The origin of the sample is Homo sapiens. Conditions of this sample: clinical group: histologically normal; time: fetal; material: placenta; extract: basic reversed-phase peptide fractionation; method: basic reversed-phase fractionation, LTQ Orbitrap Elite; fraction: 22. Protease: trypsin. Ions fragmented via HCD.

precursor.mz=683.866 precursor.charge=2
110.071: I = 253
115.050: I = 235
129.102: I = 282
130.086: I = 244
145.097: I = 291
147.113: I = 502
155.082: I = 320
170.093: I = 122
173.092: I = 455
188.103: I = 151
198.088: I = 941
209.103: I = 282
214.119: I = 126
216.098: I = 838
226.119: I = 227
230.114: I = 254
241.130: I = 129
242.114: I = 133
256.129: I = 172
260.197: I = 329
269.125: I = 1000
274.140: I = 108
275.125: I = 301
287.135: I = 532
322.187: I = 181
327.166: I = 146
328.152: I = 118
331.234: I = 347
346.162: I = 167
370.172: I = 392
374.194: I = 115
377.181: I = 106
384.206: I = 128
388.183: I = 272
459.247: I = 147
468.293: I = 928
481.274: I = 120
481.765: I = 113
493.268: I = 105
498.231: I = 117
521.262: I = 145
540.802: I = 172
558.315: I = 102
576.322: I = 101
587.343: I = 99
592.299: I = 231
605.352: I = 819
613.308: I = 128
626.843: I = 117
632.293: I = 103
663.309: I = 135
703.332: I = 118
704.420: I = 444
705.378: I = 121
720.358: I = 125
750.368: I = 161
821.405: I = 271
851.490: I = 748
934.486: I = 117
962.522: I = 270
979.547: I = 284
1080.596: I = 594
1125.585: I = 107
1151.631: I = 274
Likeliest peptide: [Carbamyl]-ATATQFVHHALK
Confidence: 99%
Calculated mass: 1365.7153 Da; Intensity explained: 83%; Cleavages seen: 11 of 11; Taxon: Homo sapiens; Measured neutral mass: 1365.717 Da
Fragment annotation: Imm-H at 110.071, b1 at 115.050, y1-H2O at 129.102, y1-NH3 at 130.086, int(TA-CO) at 145.097, y1 at 147.113, int(TA-H2O) at 155.082, int(TA) at 173.092, a2 at 188.103, b2-H2O at 198.088, int(HA) at 209.103, b2 at 216.098, int(TQ) at 230.114, int(TAT-H2O) at 256.129, y2 at 260.197, b3-H2O at 269.125, int(TAT) at 274.140, int(HH) at 275.125, b3 at 287.135, int(HAL) at 322.187, y3 at 331.234, int(HHA) at 346.162, b4-H2O at 370.172, int(VHH) at 374.194, int(TQF) at 377.181, int(FVH) at 384.206, b4 at 388.183, int(HHAL) at 459.247, y4 at 468.293, y8-NH3^2 at 481.765, b5-H2O at 498.231, int(FVHH) at 521.262, y9^2 at 540.802, y10^2 at 576.322, y5 at 605.352, y11^2 at 626.843, b6 at 663.309, y6 at 704.420, y7 at 851.490, y8-NH3 at 962.522, y8 at 979.547, y9 at 1080.596, y10 at 1151.631